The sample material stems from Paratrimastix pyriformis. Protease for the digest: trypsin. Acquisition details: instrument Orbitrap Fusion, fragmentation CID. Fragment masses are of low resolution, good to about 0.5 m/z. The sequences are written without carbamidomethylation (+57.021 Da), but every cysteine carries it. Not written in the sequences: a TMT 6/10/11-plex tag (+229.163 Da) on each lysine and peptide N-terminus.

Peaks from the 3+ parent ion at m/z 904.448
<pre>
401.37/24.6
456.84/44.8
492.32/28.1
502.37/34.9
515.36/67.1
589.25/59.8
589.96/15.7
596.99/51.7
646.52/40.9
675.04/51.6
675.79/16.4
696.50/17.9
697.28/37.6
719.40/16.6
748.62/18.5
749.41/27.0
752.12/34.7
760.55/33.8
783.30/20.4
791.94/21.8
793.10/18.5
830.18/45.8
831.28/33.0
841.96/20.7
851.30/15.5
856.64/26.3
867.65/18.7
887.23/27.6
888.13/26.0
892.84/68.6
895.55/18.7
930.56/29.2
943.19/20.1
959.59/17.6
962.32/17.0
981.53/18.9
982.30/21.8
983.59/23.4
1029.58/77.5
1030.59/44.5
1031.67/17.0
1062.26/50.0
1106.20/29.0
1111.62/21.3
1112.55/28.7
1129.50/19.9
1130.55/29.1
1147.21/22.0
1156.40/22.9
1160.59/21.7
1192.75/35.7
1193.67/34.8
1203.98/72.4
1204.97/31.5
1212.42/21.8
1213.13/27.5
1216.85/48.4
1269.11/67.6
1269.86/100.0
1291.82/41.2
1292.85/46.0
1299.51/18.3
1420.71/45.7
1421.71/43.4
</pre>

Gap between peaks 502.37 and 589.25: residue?
A difference of 86.88 is observed; it matches serine (S), residue mass 87.03.

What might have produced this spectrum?
VMNTPTGVYVGM(ox)SFDDYSTLLR 99%

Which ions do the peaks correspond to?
{"y3 +LLR": 401.37, "y4 +T": 502.37, "y5 +S": 589.25, "y7 +DY": 867.65, "y8 +D": 982.30, "y9 +F": 1129.50, "y10 +S": 1216.85, "y12 +GM(ox)": 1420.71, "y13 2+ +V": 760.55, "y14 2+ +Y": 841.96, "b7": 930.56, "b8 +V": 1029.58, "b9 +Y": 1192.75, "b10 +V": 1291.82, "b11 2+ +G": 675.04, "b12 2+ +M(ox)": 748.62, "b13 2+ +S": 791.94, "b17 2+": 1062.26, "b19 2+ +ST": 1156.40, "b21 2+ +LL": 1269.11, "y9-H2O": 1111.62, "y9-NH3": 1112.55, "b19-H2O 2+": 1147.21, "b14-H2O 2+ or b6-NH3": 856.64, "b8 M+1": 1030.59, "y12 M+1": 1421.71}

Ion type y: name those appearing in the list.
y3, y4, y5, y7, y8, y9, y10, y12, y13 and y14.

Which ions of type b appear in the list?
b7, b8, b9, b10, b11, b12, b13, b17, b19 and b21.

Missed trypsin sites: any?
There are none.

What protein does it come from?
Narbonolide/10-deoxymethynolide synthase PikA1 (PAPYR_8948, A0ABQ8U9J5), residues 9390 to 9411.